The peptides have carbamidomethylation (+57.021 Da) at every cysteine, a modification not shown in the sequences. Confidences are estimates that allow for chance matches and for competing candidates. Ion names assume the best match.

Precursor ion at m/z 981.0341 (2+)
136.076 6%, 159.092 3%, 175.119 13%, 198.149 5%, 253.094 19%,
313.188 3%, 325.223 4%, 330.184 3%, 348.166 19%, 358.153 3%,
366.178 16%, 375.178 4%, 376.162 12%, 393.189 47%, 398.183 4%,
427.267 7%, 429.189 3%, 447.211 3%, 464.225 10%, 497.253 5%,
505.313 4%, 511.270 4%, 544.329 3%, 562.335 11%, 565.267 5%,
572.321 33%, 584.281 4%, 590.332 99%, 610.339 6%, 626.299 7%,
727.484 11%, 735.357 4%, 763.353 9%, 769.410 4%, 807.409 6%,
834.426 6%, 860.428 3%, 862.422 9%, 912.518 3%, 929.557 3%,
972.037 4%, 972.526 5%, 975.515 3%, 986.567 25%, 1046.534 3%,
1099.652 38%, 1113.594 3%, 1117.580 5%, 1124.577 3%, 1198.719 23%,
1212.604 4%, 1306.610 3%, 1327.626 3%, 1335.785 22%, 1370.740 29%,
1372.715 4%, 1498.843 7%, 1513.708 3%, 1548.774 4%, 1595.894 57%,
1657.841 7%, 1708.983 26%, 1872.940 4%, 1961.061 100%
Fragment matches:
| m/z | ion |
|---|---|
| 175.119 | y1 |
| 727.484 | y7 |
| 986.567 | y10 |
| 1099.652 | y11 |
| 1198.719 | y12 |
| 1335.785 | y13 |
| 1498.843 | y14 |
| 1595.894 | y15 |
| 1708.983 | y16 |
| 253.094 | b2 |
| 366.178 | b3 |
| 626.299 | b5 |
| 763.353 | b6 |
| 862.422 | b7 |
| 975.515 | b8 |
| 348.166 | b3-H2O |
| 735.357 | a6 |
| 834.426 | a7 |
| 972.037 | parent-H2O++ |
| 972.526 | parent-NH3++ |
| 1961.061 | parent |
| 398.183 | PYH internal |
| 497.253 | PYHV internal |
| 511.270 | LPYH internal |
| 610.339 | PYHVI internal |
| 136.076 | Y immonium |
Peptide: HDLPYHVIGSDLAGVVLR
Certainty: 99%
Formula: C89H141N25O25; Error: +0.3 ppm; Explained intensity: 56%; Cleavages seen: 9 of 17; Measured neutral mass: 1960.054 Da

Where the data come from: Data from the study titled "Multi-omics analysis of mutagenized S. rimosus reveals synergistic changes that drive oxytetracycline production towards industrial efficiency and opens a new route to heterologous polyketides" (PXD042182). Sample from Streptomyces rimosus subsp. rimosus. Sample details: material: cells. Protein cleavage by trypsin. The instrument in this experiment was Q Exactive HF. Fragment m/z values are singly charged equivalents where a charge could be assigned, and as recorded otherwise.